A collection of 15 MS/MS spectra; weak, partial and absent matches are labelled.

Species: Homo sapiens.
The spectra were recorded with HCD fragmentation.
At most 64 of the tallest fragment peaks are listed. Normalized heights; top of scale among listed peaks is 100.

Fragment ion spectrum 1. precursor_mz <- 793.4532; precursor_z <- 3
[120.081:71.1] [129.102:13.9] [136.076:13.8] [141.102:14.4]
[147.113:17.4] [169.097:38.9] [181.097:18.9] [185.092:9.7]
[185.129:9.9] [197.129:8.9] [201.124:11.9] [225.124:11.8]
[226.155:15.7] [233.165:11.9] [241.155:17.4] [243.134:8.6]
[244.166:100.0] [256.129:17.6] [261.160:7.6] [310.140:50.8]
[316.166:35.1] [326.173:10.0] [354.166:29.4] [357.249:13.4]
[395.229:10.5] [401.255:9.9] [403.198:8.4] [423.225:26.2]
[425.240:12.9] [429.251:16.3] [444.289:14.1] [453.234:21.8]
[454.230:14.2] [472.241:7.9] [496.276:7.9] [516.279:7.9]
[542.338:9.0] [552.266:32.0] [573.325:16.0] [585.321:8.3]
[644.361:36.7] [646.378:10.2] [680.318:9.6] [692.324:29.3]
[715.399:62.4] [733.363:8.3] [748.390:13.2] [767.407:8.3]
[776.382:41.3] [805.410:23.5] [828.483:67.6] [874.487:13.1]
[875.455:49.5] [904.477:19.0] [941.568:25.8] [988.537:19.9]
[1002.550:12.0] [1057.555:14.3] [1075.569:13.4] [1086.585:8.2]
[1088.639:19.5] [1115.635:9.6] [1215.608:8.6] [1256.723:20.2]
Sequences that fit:
- [Acetyl]-PAELEQIVLSPAFILAAESLPK | 99%
PTMs: acetylation on the N-terminus
Bonds covered: 11 of 21
Measured neutral mass: 2377.338 Da
Order not shown by the fragments: P1-L4, E5-S10, P11-A12, E18-S19
Peak identities:
147.113 → y1
244.166 → y2
357.249 → y3
573.325 → y5
644.361 → y6
715.399 → y7
828.483 → y8
941.568 → y9
1088.639 → y10
1256.723 → y12
453.234 → b4
129.102 → y1-H2O
226.155 → y2-H2O
692.324 → b6-H2O
805.410 → b7-H2O
904.477 → b8-H2O
425.240 → a4
141.102 → internal PA-CO
169.097 → internal PA
185.092 → internal SP
185.129 → internal LA
201.124 → internal LS
225.124 → internal EL-H2O
233.165 → internal FI-CO
243.134 → internal EL
256.129 → internal SPA
261.160 → internal FI
316.166 → internal PAF
403.198 → internal SPAF
429.251 → internal PAFI
120.081 → immonium F

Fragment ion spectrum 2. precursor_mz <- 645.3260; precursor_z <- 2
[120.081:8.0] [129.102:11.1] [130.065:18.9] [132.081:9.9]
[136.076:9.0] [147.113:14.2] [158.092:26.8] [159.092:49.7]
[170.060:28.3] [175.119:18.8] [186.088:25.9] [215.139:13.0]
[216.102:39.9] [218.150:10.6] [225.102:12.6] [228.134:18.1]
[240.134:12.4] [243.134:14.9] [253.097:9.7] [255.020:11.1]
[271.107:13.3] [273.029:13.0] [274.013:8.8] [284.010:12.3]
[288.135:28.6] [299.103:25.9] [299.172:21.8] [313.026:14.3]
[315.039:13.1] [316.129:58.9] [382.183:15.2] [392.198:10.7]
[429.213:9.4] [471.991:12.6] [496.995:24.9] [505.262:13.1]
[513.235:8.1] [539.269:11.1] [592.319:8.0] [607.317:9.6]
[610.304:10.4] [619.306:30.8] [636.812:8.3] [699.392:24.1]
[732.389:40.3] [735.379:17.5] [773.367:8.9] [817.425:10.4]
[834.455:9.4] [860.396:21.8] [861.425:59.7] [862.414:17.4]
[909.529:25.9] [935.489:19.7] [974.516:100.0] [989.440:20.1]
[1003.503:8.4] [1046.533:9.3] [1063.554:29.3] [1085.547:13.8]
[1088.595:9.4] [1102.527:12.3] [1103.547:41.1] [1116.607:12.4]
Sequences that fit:
- WELELNGTEAK | 99%
PTMs: none
Bonds covered: 7 of 10
Measured neutral mass: 1288.637 Da
Order not shown by the fragments: W1-E2, G7-E9
Peak identities:
147.113 → y1
218.150 → y2
505.262 → y5
619.306 → y6
732.389 → y7
861.425 → y8
974.516 → y9
316.129 → b2
429.213 → b3
129.102 → y1-H2O
1085.547 → y10-H2O
288.135 → a2
636.812 → parent-NH3^2+
159.092 → immonium W

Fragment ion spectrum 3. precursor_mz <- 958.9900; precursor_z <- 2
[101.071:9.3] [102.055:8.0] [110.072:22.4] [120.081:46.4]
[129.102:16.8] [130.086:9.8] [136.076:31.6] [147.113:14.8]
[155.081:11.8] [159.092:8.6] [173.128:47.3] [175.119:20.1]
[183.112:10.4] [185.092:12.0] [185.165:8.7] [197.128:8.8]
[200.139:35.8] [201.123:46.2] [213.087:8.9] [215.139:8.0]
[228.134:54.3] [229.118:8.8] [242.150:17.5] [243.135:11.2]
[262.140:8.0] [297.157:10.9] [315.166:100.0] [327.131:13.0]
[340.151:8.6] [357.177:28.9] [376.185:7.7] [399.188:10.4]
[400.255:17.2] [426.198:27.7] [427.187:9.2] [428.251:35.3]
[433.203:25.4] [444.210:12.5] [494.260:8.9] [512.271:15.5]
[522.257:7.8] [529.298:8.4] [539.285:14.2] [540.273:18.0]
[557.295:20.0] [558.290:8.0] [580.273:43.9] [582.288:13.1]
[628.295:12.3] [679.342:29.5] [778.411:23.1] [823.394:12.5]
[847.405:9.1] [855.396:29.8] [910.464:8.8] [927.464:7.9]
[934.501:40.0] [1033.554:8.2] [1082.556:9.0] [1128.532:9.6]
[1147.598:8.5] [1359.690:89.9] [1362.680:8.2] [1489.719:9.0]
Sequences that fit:
- SLNLEPDNVGVVVFGNDK isolated at M+1 | 90%
PTMs: none
Bonds covered: 12 of 17
Measured neutral mass: 1915.965 Da (M+1 peak)
Order not shown by the fragments: S1-L2, P6-V9, G10-V11
Peak identities:
147.113 → y1
262.140 → y2
376.185 → y3
433.203 → y4
580.273 → y5
679.342 → y6
778.411 → y7
934.501 → y9
1359.690 → y13
201.123 → b2
315.166 → b3
428.251 → b4
557.295 → b5
129.102 → y1-H2O
130.086 → y1-NH3
183.112 → b2-H2O
297.157 → b3-H2O
539.285 → b5-H2O
173.128 → a2
400.255 → a4
529.298 → a5
185.092 → internal PD-CO
200.139 → internal LN-CO
213.087 → internal PD
215.139 → internal LE-CO
228.134 → internal LN
243.135 → internal LE
327.131 → internal PDN
357.177 → internal NLE
426.198 → internal PDNV
582.288 → internal PDNVGV
102.055 → immonium E
120.081 → immonium F

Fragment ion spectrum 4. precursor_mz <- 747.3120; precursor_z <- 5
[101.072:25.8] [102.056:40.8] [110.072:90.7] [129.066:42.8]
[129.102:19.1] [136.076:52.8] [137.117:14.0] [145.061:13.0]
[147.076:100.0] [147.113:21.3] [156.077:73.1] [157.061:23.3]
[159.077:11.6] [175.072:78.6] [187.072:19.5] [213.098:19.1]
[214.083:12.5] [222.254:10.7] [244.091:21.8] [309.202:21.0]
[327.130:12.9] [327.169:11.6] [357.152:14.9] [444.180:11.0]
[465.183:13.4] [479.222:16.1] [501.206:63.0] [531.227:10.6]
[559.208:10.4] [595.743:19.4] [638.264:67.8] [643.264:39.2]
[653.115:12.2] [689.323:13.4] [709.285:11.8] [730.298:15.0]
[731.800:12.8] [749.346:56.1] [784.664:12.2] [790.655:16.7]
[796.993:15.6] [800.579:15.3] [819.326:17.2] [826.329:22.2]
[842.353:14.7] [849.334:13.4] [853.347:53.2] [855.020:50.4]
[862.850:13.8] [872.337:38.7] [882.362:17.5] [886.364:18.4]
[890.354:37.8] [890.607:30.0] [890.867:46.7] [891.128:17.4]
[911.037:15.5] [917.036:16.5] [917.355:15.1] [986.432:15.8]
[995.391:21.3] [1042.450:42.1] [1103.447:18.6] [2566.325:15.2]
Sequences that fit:
- SSSSGQHGSGLGESSGFGHHESSSGQSSSYSQHGSGSGH | 90%
PTMs: none
Bonds covered: 15 of 38
Measured neutral mass: 3731.524 Da
Order not shown by the fragments: S3-G10, L11-G12, E13-H19, H20-S24, G25-Q26, S29-Y30, S31-Q32, G36-S37
Peak identities:
156.077 → y1
213.098 → y2
357.152 → y4
444.180 → y5
501.206 → y6
638.264 → y7
853.347 → y9
1103.447 → y11
595.743 → y12^2+
731.800 → y15^2+
995.391 → y20^2+
175.072 → b2
872.337 → b10
1042.450 → b12
819.326 → b26^3+
157.061 → b2-H2O
244.091 → b3-H2O
327.130 → b7-H2O^2+
147.076 → a2
145.061 → internal SG
159.077 → internal GE-CO
187.072 → internal GE
101.072 → immonium Q
102.056 → immonium E
110.072 → immonium H
136.076 → immonium Y

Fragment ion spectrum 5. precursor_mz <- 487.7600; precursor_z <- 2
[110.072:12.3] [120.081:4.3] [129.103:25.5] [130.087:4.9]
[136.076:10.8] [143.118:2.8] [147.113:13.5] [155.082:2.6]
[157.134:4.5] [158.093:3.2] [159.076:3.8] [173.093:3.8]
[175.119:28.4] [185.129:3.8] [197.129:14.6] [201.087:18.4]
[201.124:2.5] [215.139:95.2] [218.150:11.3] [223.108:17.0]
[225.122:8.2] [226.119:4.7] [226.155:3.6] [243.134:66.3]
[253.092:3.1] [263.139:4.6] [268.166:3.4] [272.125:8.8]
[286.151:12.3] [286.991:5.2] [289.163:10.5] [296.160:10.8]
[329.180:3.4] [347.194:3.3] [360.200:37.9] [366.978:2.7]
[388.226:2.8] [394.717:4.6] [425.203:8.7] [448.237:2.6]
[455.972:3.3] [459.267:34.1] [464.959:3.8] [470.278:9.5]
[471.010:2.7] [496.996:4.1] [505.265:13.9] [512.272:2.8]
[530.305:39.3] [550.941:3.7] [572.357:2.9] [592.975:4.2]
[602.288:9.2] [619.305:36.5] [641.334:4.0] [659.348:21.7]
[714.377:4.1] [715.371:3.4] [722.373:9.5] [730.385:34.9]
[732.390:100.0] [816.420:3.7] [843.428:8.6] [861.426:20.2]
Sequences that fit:
- LELNGTEAK | 99%
PTMs: none
Bonds covered: 8 of 8
Measured neutral mass: 973.505 Da
Order not shown by the fragments: none
Peak identities:
147.113 → y1
218.150 → y2
347.194 → y3
448.237 → y4
505.265 → y5
619.305 → y6
732.390 → y7
861.426 → y8
243.134 → b2
129.103 → y1-H2O
130.087 → y1-NH3
201.124 → y2-NH3
329.180 → y3-H2O
714.377 → y7-H2O
715.371 → y7-NH3
843.428 → y8-H2O
225.122 → b2-H2O
215.139 → a2
159.076 → internal GT
173.093 → internal EA-CO
201.087 → internal EA

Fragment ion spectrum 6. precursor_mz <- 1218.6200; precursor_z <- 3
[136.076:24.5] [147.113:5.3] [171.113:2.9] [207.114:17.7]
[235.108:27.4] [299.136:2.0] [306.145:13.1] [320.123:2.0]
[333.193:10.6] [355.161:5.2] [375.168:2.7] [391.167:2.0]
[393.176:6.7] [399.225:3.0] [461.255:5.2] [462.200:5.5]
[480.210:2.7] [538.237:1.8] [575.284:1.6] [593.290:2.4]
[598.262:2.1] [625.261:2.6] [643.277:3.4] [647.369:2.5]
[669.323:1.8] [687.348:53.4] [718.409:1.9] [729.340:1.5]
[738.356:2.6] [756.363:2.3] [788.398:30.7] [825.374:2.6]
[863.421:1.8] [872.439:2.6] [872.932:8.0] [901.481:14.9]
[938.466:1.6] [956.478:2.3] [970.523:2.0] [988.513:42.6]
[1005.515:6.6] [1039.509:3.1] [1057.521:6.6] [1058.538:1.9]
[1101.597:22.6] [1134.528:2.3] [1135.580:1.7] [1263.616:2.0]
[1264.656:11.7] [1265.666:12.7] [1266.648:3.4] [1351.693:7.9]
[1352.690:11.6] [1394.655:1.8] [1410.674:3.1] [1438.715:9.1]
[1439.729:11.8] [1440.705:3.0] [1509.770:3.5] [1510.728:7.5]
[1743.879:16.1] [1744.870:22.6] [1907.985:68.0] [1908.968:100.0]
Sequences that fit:
- [Carbamyl]-PVKAGVETTTPSKQSNNKYAASSYLSLTPEQWK | 90%
PTMs: carbamylation on the N-terminus
Bonds covered: 13 of 32
Measured neutral mass: 3652.838 Da
Order not shown by the fragments: P1-K18, Y19-A20, P29-E30
Peak identities:
147.113 → y1
333.193 → y2
461.255 → y3
687.348 → y5
788.398 → y6
901.481 → y7
988.513 → y8
1101.597 → y9
1264.656 → y10
1351.693 → y11
1438.715 → y12
1509.770 → y13
1743.879 → y15
872.439 → y15^2+
306.145 → internal YAA
355.161 → internal PEQ
393.176 → internal YAAS
399.225 → internal SLTP
136.076 → immonium Y
1265.666 → y10 M+1
1352.690 → y11 M+1
1439.729 → y12 M+1
1744.870 → y15 M+1

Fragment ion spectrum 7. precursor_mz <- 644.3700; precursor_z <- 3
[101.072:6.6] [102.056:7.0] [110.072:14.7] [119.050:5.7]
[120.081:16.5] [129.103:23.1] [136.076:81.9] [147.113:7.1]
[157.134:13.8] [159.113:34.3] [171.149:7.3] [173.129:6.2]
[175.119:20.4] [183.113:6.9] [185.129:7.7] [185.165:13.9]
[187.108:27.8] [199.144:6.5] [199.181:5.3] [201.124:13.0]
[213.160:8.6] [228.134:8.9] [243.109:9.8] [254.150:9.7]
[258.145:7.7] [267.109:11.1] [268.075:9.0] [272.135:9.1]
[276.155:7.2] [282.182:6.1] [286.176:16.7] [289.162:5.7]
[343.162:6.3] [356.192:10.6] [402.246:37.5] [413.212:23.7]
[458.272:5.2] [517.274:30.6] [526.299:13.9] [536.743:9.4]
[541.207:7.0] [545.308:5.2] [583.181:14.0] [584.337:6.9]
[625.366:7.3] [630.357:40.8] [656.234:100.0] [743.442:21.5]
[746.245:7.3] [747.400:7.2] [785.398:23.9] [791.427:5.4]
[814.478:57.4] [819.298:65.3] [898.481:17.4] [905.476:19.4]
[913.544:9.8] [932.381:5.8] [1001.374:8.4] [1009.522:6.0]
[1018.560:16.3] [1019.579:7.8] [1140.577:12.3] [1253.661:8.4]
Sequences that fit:
- ASIYKLDNLVAILDINR | 99%
PTMs: none
Bonds covered: 10 of 16
Measured neutral mass: 1930.088 Da
Order not shown by the fragments: A1-D7
Peak identities:
175.119 → y1
289.162 → y2
402.246 → y3
517.274 → y4
630.357 → y5
743.442 → y6
814.478 → y7
913.544 → y8
791.427 → b7
905.476 → b8
1018.560 → b9
272.135 → y2-NH3
254.150 → b3-H2O
545.308 → b5-H2O
343.162 → internal LDN
136.076 → immonium Y

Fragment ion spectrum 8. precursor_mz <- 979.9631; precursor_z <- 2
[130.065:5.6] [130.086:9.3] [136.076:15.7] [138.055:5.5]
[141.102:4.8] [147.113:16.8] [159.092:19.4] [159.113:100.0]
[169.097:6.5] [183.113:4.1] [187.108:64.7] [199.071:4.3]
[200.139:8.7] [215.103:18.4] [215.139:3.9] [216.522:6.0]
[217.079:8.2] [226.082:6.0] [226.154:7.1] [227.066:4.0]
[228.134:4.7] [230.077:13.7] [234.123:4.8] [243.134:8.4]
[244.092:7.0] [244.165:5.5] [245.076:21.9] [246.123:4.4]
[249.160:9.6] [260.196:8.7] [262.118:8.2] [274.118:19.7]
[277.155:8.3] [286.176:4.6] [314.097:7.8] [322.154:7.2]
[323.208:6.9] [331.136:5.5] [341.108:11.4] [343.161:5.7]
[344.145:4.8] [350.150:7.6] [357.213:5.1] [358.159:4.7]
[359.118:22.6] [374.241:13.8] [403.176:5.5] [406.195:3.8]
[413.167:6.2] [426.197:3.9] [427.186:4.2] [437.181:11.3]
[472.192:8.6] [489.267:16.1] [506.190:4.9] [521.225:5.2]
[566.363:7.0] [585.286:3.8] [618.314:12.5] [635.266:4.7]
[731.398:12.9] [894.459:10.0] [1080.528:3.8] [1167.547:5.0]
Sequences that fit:
- SVVDENFSWYLEDNIK isolated at M+1 | 90%
PTMs: none
Bonds covered: 11 of 15
Measured neutral mass: 1957.912 Da (M+1 peak)
Order not shown by the fragments: S1-V2, D4-F7
Peak identities:
147.113 → y1
260.196 → y2
374.241 → y3
489.267 → y4
618.314 → y5
731.398 → y6
894.459 → y7
1080.528 → y8
1167.547 → y9
187.108 → b2
286.176 → b3
130.086 → y1-NH3
357.213 → y3-NH3
169.097 → b2-H2O
159.113 → a2
200.139 → internal NI-CO
215.103 → internal VD
215.139 → internal LE-CO
226.082 → internal EN-H2O
227.066 → internal DE-H2O
228.134 → internal NI
230.077 → internal DN
234.123 → internal NF-CO
243.134 → internal LE
244.092 → internal EN
245.076 → internal DE
246.123 → internal SW-CO
249.160 → internal YL-CO
262.118 → internal NF
274.118 → internal SW
277.155 → internal YL
322.154 → internal WY-CO
341.108 → internal DEN-H2O
343.161 → internal DNI
344.145 → internal VDE
350.150 → internal WY
358.159 → internal LED
359.118 → internal DEN
406.195 → internal YLE
437.181 → internal SWY
506.190 → internal DENF
521.225 → internal YLED
136.076 → immonium Y
159.092 → immonium W

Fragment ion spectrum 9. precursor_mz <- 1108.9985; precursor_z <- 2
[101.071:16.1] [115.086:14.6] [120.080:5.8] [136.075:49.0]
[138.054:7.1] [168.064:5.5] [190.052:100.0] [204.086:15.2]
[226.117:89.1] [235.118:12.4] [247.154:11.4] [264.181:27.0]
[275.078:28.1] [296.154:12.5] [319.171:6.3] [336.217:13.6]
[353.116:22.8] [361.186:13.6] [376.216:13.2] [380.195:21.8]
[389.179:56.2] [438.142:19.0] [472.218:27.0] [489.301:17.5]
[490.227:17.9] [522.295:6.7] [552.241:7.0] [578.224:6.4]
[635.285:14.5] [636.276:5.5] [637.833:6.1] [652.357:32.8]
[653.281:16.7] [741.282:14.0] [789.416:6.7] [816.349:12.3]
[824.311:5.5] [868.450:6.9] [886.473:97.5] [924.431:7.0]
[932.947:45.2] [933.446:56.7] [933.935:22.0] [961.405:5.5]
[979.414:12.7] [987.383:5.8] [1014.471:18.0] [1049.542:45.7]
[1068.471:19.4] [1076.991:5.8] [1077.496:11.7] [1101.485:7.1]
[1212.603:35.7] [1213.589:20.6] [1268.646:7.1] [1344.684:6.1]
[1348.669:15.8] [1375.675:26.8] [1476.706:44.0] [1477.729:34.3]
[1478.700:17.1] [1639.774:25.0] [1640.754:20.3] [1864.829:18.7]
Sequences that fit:
- [Acetyl]-M[Oxidation]YPQYTYYYPHYLQTK | 99%
PTMs: acetylation on the N-terminus and oxidation on M1
Bonds covered: 12 of 15
Measured neutral mass: 2215.982 Da
Order not shown by the fragments: P3-Q4, Q14-K16
Peak identities:
376.216 → y3
489.301 → y4
652.357 → y5
789.416 → y6
886.473 → y7
1049.542 → y8
1212.603 → y9
1375.675 → y10
1476.706 → y11
1639.774 → y12
932.947 → y14^2+
1014.471 → y15^2+
190.052 → b1
353.116 → b2
578.224 → b4
741.282 → b5
868.450 → y7-H2O
924.431 → y14-NH3^2+
824.311 → b6-H2O
987.383 → b7-H2O
226.117 → internal PQ
235.118 → internal PH
389.179 → internal YPQ
490.227 → internal PQYT
552.241 → internal YPQY
816.349 → internal PQYTYY
101.071 → immonium Q
136.075 → immonium Y
933.446 → y14^2+ M+1

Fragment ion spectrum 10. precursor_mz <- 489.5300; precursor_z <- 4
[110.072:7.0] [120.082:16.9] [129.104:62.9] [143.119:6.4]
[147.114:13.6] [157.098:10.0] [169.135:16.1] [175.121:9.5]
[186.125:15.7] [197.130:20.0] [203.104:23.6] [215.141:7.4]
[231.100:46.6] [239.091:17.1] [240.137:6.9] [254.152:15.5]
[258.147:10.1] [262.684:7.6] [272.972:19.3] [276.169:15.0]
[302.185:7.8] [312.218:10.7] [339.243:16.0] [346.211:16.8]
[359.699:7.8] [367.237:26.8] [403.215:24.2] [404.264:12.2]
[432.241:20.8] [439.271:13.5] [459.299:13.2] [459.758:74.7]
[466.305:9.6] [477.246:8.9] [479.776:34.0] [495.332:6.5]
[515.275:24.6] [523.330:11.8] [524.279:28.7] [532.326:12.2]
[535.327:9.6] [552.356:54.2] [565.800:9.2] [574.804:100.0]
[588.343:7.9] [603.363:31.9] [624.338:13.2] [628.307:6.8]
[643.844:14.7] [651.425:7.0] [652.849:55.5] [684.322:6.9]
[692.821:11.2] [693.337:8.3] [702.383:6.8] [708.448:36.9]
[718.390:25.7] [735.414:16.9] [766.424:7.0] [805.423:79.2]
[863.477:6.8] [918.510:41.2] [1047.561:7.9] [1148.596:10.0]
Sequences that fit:
- GKPVGLVGVTELSDAQ[Deamidated]KKQ | 55%
- GKPVGLVGVTELSDAQKKQ[Deamidated] | 35%
Too few site-determining ions to place the modification firmly.
Measured neutral mass: 1954.091 Da
Peak identities (best match):
603.363 → y5
302.185 → y5^2+
718.390 → y6
359.699 → y6^2+
240.137 → y6^3+
805.423 → y7
403.215 → y7^2+
918.510 → y8
459.758 → y8^2+
1047.561 → y9
524.279 → y9^2+
1148.596 → y10
574.804 → y10^2+
624.338 → y11^2+
652.849 → y12^2+
702.383 → y13^2+
186.125 → b2
439.271 → b5
552.356 → b6
651.425 → b7
708.448 → b8
404.264 → b9^2+
258.147 → y2-NH3
515.275 → y9-H2O^2+
565.800 → y10-H2O^2+
643.844 → y12-H2O^2+
535.327 → b6-NH3
346.211 → b8-NH3^2+
254.152 → internal PVG
367.237 → internal PVGL
523.330 → internal PVGLVG

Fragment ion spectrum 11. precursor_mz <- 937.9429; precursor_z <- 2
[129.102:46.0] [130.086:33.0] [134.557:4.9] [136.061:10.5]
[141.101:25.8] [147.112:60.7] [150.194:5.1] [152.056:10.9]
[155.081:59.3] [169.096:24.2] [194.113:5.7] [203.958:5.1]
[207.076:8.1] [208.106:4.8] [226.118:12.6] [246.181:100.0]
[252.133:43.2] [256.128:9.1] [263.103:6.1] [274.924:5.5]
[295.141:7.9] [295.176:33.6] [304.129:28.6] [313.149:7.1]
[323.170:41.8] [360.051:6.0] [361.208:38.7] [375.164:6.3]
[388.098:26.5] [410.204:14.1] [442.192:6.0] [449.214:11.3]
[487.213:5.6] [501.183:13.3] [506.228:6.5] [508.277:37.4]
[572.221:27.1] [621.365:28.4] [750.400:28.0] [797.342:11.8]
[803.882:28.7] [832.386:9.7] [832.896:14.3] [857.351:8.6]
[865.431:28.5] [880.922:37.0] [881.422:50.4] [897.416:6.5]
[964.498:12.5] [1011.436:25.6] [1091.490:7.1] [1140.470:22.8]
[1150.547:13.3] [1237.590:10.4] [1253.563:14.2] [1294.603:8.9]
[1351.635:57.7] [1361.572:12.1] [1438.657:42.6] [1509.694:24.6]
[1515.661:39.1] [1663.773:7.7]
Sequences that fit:
- [Carbamyl]-APGPASGGSGEVDELFDVK | 99%
PTMs: carbamylation on the N-terminus
Bonds covered: 17 of 18
Measured neutral mass: 1873.871 Da
Order not shown by the fragments: G10-E11
Peak identities:
147.112 → y1
246.181 → y2
361.208 → y3
508.277 → y4
621.365 → y5
750.400 → y6
865.431 → y7
964.498 → y8
1150.547 → y10
1237.590 → y11
1294.603 → y12
1351.635 → y13
1438.657 → y14
1509.694 → y15
803.882 → y16^2+
1663.773 → y17
832.386 → y17^2+
880.922 → y18^2+
129.102 → y1-H2O
130.086 → y1-NH3
506.228 → b6-H2O
141.101 → internal PA-CO
155.081 → internal PG
169.096 → internal PA
226.118 → internal GPA
252.133 → internal PGP
256.128 → internal PAS
263.103 → internal FD
313.149 → internal GPAS
323.170 → internal PGPA
410.204 → internal PGPAS
881.422 → y18^2+ M+1

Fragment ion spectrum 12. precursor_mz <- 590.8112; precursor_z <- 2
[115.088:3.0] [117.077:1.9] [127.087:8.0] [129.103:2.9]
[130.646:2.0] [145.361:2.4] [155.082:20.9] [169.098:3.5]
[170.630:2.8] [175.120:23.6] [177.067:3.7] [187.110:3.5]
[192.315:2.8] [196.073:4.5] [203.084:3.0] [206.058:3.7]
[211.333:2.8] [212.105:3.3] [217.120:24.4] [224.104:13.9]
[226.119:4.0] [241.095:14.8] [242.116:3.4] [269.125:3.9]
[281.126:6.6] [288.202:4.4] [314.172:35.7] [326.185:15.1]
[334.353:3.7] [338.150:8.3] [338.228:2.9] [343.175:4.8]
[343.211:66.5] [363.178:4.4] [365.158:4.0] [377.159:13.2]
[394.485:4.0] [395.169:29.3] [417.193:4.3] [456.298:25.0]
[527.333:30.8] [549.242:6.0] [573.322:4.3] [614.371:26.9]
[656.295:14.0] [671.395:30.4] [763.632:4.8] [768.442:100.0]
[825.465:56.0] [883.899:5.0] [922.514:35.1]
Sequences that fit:
- GGSGPGPGSALPAR | 99%
PTMs: none
Bonds covered: 9 of 13
Measured neutral mass: 1179.608 Da
Order not shown by the fragments: G1-G4, P12-A13
Peak identities:
175.120 → y1
343.211 → y3
456.298 → y4
527.333 → y5
614.371 → y6
671.395 → y7
768.442 → y8
825.465 → y9
922.514 → y10
326.185 → y3-NH3
241.095 → b4-H2O
338.150 → b5-H2O
395.169 → b6-H2O
549.242 → b8-H2O
127.087 → internal GP-CO
155.082 → internal GP
169.098 → internal PA
212.105 → internal GPG
224.104 → internal SGP-H2O
242.116 → internal SGP

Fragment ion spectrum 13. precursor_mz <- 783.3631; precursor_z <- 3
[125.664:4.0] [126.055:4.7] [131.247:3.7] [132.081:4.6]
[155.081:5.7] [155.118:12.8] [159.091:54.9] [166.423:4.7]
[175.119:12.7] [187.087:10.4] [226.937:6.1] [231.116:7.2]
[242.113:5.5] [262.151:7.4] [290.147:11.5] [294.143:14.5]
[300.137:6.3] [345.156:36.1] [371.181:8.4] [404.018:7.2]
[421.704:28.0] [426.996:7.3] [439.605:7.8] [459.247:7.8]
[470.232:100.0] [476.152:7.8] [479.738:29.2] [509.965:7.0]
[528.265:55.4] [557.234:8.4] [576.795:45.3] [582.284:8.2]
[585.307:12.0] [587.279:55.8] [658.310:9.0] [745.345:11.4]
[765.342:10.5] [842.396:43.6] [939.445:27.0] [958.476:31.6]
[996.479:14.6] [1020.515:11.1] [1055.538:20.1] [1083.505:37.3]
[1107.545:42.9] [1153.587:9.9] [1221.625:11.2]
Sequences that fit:
- VMSAFGLTDDQ[Deamidated]VSGPPSAPAEDR | 70%
- VMSAFGLTDDQVSGPPSAPAEDR isolated at M+1 | 20%
The 1 Da shift has two readings: isotope or deamidation.
Measured neutral mass: 2347.067 Da
Peak identities (best match):
175.119 → y1
290.147 → y2
587.279 → y5
294.143 → y5^2+
658.310 → y6
745.345 → y7
842.396 → y8
421.704 → y8^2+
939.445 → y9
470.232 → y9^2+
996.479 → y10
1083.505 → y11
231.116 → b2
300.137 → b3-H2O
371.181 → b4-H2O
155.081 → internal GP
242.113 → internal SGP

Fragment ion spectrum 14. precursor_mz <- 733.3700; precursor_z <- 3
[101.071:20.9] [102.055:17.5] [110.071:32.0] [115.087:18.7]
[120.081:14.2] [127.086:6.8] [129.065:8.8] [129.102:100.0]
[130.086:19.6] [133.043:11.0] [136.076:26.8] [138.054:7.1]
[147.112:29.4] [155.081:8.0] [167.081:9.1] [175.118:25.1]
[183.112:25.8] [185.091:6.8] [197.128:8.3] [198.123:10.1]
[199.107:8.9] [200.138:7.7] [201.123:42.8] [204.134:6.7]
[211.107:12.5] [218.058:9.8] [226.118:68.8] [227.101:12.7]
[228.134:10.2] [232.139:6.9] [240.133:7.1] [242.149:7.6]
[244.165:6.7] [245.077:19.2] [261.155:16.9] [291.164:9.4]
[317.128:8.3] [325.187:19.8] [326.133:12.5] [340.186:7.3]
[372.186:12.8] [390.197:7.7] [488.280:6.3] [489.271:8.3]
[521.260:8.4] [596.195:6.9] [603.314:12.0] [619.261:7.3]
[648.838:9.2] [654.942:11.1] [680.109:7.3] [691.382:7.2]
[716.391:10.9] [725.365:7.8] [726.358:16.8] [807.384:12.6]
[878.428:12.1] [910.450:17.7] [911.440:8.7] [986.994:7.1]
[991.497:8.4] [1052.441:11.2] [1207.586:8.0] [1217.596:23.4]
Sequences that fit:
- PQVVN[Deamidated]EGGAKPELASQATEGSK | 90%
PTMs: deamidation on N5
Bonds covered: 9 of 21
Measured neutral mass: 2197.088 Da
Order not shown by the fragments: P1-Q2, V4-K10, P11-E12, S15-A17, T18-E19, G20-S21
Peak identities:
147.112 → y1
291.164 → y3
521.260 → y5
807.384 → y8
878.428 → y9
991.497 → y10
1217.596 → y12
986.994 → y20^2+
226.118 → b2
325.187 → b3
1207.586 → b12
129.102 → y1-H2O
130.086 → y1-NH3
198.123 → a2
340.186 → internal PEL
101.071 → immonium Q
102.055 → immonium E

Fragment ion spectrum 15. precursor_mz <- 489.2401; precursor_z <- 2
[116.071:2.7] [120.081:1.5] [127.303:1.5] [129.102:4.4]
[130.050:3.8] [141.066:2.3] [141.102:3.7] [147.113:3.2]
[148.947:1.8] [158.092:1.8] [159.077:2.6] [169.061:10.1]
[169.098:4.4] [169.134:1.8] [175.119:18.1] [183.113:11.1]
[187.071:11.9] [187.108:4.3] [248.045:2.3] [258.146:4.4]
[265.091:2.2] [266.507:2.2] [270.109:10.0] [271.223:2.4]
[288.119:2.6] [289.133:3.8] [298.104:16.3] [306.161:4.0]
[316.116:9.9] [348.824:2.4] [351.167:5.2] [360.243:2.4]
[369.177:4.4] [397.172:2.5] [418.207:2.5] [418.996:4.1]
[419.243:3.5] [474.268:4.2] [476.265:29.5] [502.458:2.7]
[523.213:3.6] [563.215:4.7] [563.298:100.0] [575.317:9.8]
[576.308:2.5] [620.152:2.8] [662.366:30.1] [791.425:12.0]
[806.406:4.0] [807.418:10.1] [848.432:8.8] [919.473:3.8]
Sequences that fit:
- EGEVSGLMR | 99%
PTMs: none
Bonds covered: 8 of 8
Measured neutral mass: 976.466 Da
Order not shown by the fragments: none
Peak identities:
175.119 → y1
306.161 → y2
419.243 → y3
476.265 → y4
563.298 → y5
662.366 → y6
848.432 → y8
187.071 → b2
316.116 → b3
158.092 → y1-NH3
289.133 → y2-NH3
169.061 → b2-H2O
298.104 → b3-H2O
397.172 → b4-H2O
159.077 → a2
288.119 → a3
169.098 → internal VS-H2O
187.108 → internal VS
258.146 → internal SGL